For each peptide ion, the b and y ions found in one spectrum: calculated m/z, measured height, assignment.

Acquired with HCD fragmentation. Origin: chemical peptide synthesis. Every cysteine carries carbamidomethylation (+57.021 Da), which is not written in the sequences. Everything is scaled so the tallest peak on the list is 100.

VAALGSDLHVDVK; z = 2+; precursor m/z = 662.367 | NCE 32
147.1128[18] y(1)
171.1128[75] b(2)
242.1499[100] b(3)
246.1812[40] y(2)
355.2340[4] b(4)
355.7134[1] y(6)^2
361.2082[12] y(3)
412.2554[1] b(5)
413.2269[1] y(7)^2
456.7429[3] y(8)^2
460.2766[11] y(4)
485.2536[10] y(9)^2
499.2875[1] b(6)
541.7957[18] y(10)^2
577.3142[16] y(11)^2
589.3142[1] b(12)^2
597.3355[16] y(5)
612.8328[9] y(12)^2
614.3144[3] b(7)
710.4196[14] y(6)
727.3985[1] b(8)
825.4465[8] y(7)
864.4574[6] b(9)
912.4785[15] y(8)
963.5258[2] b(10)
969.5000[84] y(9)
1078.5527[11] b(11)
1082.5841[23] y(10)
1153.6212[20] y(11)
1177.6212[2] b(12)
1224.6583[4] y(12)

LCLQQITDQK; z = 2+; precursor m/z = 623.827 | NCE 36
147.1128[12] y(1)
274.1220[100] b(2)
275.1714[43] y(2)
387.2061[13] b(3)
390.1983[20] y(3)
491.2460[59] y(4)
515.2646[5] b(4)
567.2846[2] y(9)^2
604.3301[32] y(5)
643.3232[6] b(5)
732.3887[24] y(6)
860.4472[28] y(7)
973.5313[47] y(8)
1133.5619[9] y(9)

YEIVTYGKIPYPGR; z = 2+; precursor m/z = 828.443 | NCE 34
175.1190[5] y(1)
232.1404[1] y(2)
293.1132[100] b(2)
329.1932[16] y(3)
406.1973[31] b(3)
444.2585[1] y(8)^2
492.2565[3] y(4)
505.2657[4] b(4)
525.7902[2] y(9)^2
576.3140[6] y(10)^2
589.3093[69] y(5)
606.3134[3] b(5)
625.8482[6] y(11)^2
682.3903[6] y(12)^2
702.3933[21] y(6)
746.9116[2] y(13)^2
769.3767[1] b(6)
826.3981[1] b(7)
830.4883[9] y(7)
887.5098[45] y(8)
954.4931[1] b(8)
1050.5731[34] y(9)
1067.5771[5] b(9)
1151.6207[53] y(10)
1250.6892[23] y(11)
1363.7732[7] y(12)
1492.8158[1] y(13)

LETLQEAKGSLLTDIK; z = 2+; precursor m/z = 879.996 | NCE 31
147.1128[51] y(1)
243.1339[61] b(2)
260.1969[100] y(2)
344.1816[74] b(3)
375.2238[24] y(3)
476.2715[36] y(4)
589.3555[8] y(5)
651.8668[9] y(12)^2
708.4089[23] y(13)^2
714.3668[17] b(6)
750.4012[23] b(14)^2
758.9327[58] y(14)^2
785.4039[10] b(7)
789.4716[9] y(7)
823.4540[19] y(15)^2
846.4931[65] y(8)
974.5881[44] y(9)
1045.6252[54] y(10)
1174.6677[41] y(11)
1302.7263[27] y(12)
1499.7952[22] b(14)

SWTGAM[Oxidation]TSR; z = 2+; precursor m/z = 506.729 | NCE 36
175.1190[16] y(1)
255.6207[2] y(4)^2
262.1510[11] y(2)
274.1186[72] b(2)
291.1392[4] y(5)^2
319.6500[3] y(6)^2
363.1987[22] y(3)
370.1738[4] y(7)^2
375.1663[4] b(3)
432.1878[1] b(4)
510.2341[19] y(4)
581.2712[16] y(5)
638.2927[65] y(6)
739.3403[100] y(7)

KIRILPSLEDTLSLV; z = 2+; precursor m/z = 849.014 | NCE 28
118.0863[2] y(1)
231.1703[14] y(2)
242.1863[2] b(2)
318.2024[8] y(3)
398.2874[2] b(3)
431.2864[2] y(4)
511.3715[3] b(4)
525.8372[3] b(9)^2
532.3341[3] y(5)
583.3506[12] b(10)^2
624.4556[29] b(5)
633.8745[47] b(11)^2
690.4165[53] b(12)^2
733.9325[100] b(13)^2
790.4745[78] b(14)^2
921.6244[5] b(8)
1050.6670[5] b(9)
1073.5725[9] y(10)
1165.6940[10] b(10)
1266.7416[6] b(11)
1379.8257[9] b(12)
1466.8577[2] b(13)

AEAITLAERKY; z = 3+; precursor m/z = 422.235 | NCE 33
182.0812[11] y(1)
201.0870[51] b(2)
272.1241[6] b(3)
310.1761[4] y(2)
333.6821[4] y(5)^2
390.2242[12] y(6)^2
440.7480[26] y(7)^2
466.2773[13] y(3)
497.2900[8] y(8)^2
532.8086[6] y(9)^2
595.3198[23] y(4)
597.3299[10] y(10)^2
666.3569[100] y(5)
779.4410[50] y(6)
880.4887[88] y(7)
993.5728[5] y(8)